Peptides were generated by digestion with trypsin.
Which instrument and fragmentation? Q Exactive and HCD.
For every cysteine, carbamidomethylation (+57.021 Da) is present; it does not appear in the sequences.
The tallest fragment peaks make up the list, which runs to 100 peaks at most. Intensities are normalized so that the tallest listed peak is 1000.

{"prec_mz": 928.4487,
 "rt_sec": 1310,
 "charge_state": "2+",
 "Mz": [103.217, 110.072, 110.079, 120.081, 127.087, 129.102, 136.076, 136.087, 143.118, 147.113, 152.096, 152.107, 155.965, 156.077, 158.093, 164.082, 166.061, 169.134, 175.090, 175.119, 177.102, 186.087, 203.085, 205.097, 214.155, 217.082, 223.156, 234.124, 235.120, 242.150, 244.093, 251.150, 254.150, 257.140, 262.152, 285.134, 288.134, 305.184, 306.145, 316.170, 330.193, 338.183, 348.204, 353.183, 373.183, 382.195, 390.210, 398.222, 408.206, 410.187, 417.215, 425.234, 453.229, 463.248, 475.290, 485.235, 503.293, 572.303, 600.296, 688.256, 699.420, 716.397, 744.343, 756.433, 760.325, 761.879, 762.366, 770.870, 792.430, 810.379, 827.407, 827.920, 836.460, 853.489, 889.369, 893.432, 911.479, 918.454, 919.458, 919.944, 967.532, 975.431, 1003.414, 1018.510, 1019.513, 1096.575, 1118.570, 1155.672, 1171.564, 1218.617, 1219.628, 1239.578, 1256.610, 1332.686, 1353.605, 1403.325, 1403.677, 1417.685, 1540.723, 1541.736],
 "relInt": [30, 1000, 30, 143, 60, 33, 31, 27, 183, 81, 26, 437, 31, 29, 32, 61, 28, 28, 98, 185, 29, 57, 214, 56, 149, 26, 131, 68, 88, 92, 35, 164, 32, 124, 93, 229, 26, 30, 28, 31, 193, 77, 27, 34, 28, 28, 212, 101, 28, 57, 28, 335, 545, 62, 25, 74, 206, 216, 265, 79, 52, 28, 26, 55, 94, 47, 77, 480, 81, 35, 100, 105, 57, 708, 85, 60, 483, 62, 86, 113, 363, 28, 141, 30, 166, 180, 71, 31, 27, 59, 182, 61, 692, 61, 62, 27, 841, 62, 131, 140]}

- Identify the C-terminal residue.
  That is arginine (R).

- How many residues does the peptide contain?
  Number of residues: 15.

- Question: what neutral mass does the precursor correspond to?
  1854.883 Da; that is (m/z − 1.00728) times 2.

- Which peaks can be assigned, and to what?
  175.119 -> y1 +R, 262.152 -> y2 +S, 390.210 -> y3 +Q, 503.293 -> y4 +I, 699.420 -> y5 +K(+68.03), 756.433 -> y6 +G, 853.489 -> y7 +P, 967.532 -> y8 +N, 1096.575 -> y9 +E, 1256.610 -> y10 +C, 1403.677 -> y11 +F, 1540.723 -> y12 +H, 770.870 -> y12^2, 827.407 -> y13^2 +L, 203.085 -> b2 +AM, 316.170 -> b3 +L, 453.229 -> b4 +H, 600.296 -> b5 +F, 760.325 -> b6 +C, 889.369 -> b7 +E, 1003.414 -> b8 +N, 1353.605 -> b11 +PGK(+68.03), 158.093 -> y1-NH3, 373.183 -> y3-NH3, 836.460 -> y7-NH3, 1239.578 -> y10-NH3, 175.090 -> a2, 425.234 -> a4, 572.303 -> a5, 919.944 -> prec-NH3^2, 214.155 -> internal IQ-CO, 223.156 -> internal LH-CO, 242.150 -> internal IQ, 244.093 -> internal EN, 251.150 -> internal LH, 254.150 -> internal GK(+68.03), 257.140 -> internal HF-CO, 285.134 -> internal HF, 398.222 -> internal LHF, 110.072 -> Imm-H, 120.081 -> Imm-F, 1541.736 -> y12 isotope

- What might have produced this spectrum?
  AMLHFCENPGK(+68.03)IQSR (confidence 0.99)

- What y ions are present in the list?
  y1, y2, y3, y4, y5, y6, y7, y8, y9, y10, y11, y12 and y13.